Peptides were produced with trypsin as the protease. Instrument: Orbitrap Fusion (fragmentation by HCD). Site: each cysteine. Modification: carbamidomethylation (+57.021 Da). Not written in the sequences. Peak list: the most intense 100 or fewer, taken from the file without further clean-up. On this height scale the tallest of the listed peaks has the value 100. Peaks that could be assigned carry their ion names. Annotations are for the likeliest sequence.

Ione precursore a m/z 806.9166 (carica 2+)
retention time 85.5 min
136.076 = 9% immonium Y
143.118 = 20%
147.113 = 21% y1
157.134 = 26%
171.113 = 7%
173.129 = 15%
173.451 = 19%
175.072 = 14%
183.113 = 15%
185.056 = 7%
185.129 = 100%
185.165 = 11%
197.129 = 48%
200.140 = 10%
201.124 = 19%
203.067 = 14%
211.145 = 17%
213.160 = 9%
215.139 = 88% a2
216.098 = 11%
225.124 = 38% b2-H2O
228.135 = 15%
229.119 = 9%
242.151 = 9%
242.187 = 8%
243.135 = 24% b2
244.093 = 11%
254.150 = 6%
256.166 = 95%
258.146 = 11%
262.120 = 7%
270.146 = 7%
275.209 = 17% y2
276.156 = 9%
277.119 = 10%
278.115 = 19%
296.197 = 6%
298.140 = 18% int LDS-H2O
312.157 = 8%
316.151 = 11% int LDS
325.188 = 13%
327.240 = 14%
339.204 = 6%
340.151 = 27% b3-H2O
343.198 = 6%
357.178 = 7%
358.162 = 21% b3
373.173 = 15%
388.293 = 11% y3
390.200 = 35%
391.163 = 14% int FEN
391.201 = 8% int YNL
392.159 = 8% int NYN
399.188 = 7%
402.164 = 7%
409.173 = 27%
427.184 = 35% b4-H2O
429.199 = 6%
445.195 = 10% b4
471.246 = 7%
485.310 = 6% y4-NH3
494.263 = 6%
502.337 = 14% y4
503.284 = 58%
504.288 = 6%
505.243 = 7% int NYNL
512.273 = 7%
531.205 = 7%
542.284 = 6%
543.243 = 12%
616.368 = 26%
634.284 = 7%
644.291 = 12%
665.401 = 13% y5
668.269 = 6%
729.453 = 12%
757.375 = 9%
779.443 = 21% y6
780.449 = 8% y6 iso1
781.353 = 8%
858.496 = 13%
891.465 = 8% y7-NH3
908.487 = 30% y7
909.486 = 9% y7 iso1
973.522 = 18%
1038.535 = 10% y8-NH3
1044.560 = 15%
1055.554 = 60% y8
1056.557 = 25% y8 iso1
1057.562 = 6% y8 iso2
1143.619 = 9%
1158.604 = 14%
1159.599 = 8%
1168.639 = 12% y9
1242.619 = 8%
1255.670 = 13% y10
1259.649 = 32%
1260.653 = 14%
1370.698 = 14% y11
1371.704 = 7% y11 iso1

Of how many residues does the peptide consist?
13 residues in total.

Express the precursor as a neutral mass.
The expression (m/z − 1.00728) × 2 evaluates to 1611.819 Da.

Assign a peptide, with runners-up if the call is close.
ELDSLFENYNLKK
Match probability: 99%
Looks chimeric with: IAAVTNADELILNEK (2+), giving b2 = 185.13, b3 = 256.17, y2 = 276.16, y3 = 390.20, y4 = 503.28, y5 = 616.37, y6 = 729.45, y7 = 858.50, y8 = 973.52, y9 = 1044.56, y10 = 1158.60, y11 = 1259.65